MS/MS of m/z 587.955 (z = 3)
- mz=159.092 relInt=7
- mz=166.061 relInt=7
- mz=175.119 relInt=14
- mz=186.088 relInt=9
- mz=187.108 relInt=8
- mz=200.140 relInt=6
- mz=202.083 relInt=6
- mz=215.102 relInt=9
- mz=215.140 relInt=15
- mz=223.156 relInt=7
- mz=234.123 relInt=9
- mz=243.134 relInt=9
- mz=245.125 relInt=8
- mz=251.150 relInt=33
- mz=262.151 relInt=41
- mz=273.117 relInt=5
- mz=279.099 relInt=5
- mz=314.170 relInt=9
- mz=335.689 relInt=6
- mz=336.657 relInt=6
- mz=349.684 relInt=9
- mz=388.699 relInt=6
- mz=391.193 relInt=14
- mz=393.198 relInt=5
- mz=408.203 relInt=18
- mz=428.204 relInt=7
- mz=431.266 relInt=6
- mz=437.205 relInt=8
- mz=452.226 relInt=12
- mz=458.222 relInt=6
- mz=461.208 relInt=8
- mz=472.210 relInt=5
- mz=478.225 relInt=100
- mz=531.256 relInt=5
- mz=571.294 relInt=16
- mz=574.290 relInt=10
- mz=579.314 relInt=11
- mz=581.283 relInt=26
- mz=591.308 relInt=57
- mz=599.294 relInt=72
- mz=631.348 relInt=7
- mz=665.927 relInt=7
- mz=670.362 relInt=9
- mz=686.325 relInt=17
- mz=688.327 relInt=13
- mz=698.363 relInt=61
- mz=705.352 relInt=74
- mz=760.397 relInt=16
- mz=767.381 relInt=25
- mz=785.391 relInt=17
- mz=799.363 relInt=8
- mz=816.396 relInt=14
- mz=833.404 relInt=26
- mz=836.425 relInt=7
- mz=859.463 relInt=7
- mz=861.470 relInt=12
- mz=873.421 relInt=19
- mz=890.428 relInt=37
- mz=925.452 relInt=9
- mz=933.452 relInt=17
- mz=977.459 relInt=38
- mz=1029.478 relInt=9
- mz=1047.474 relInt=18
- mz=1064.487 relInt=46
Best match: LHGGSFVSSGQNLSESR, high, 99%
PTMs: none
Formula: C73H116N24O27
Calculated mass: 1760.8442 Da
Explained intensity: 77%
Backbone bonds with an ion: 13 of 16
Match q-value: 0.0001
Precursor neutral mass: 1760.843 Da
Order taken from the database: L1-H2, G3-S5
Peak annotations: y1+ (175.119) | y2+ (262.151) | y3+ (391.193) | y4+ (478.225) | y5+ (591.308) | y6+ (705.352) | y7+ (833.404) | y8+ (890.428) | y9+ (977.459) | y10+ (1064.487) | b2+ (251.150) | b5+ (452.226) | b6+ (599.294) | b7+ (698.363) | b7++ (349.684) | b8+ (785.391) | b8++ (393.198) | b14++ (686.325) | y2-NH3+ (245.125) | y5-NH3+ (574.290) | y6-NH3+ (688.327) | y7-NH3+ (816.396) | y7-H2O++ (408.203) | y8-NH3++ (437.205) | y10-NH3+ (1047.474) | b6-H2O+ (581.283) | b8-H2O+ (767.381) | a2+ (223.156) | a6+ (571.294) | a7+ (670.362) | GQ internal (186.088) | VS internal (187.108) | GGS internal (202.083) | SGQ internal (273.117)

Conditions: Sample from Arabidopsis thaliana. Experimental condition: strain: PSB-D; material: cell suspension culture. Digested with trypsin. Acquisition was done on Q Exactive.